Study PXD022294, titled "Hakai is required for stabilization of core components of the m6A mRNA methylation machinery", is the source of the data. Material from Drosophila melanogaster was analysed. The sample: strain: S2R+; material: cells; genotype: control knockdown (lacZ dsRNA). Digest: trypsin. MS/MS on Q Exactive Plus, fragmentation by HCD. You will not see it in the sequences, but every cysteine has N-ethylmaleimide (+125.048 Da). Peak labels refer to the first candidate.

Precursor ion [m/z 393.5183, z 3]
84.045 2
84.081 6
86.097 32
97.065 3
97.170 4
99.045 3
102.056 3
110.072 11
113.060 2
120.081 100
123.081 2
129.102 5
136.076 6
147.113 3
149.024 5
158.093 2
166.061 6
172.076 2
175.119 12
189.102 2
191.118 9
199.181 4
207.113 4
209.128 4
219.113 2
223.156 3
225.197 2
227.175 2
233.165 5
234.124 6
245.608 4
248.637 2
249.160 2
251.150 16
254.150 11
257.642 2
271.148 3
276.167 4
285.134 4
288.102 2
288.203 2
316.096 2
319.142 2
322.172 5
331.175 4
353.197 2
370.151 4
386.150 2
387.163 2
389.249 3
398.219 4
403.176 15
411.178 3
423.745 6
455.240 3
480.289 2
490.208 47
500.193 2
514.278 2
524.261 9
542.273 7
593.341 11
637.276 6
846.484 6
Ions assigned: 175.119 [y1 +R] | 403.176 [y2 +C] | 490.208 [y3 +S] | 245.608 [y3++] | 637.276 [y4 +F] | 319.142 [y4++] | 251.150 [b2 +IH] | 398.219 [b3 +F] | 455.240 [b4 +G] | 542.273 [b5 +S] | 158.093 [y1-NH3] | 386.150 [y2-NH3] | 524.261 [b5-H2O] | 223.156 [a2] | 514.278 [a5] | 285.134 [int. HF] | 288.102 [int. SC-CO] | 316.096 [int. SC] | 86.097 [immonium L/I] | 110.072 [immonium H] | 120.081 [immonium F]
ID: IHFGSFSCR
Conf.: 99%
Lower-ranked matches: n/a
Modifications: only the fixed ones
Elemental formula: C53H75N15O14S
Calculated mass: 1177.5339 Da
Cleavages seen: 7 of 8
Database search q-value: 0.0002
From protein: Lethal(2) giant larvae protein (l(2)gl, P08111)
Taxon: Drosophila melanogaster
Neutral mass: 1177.533 Da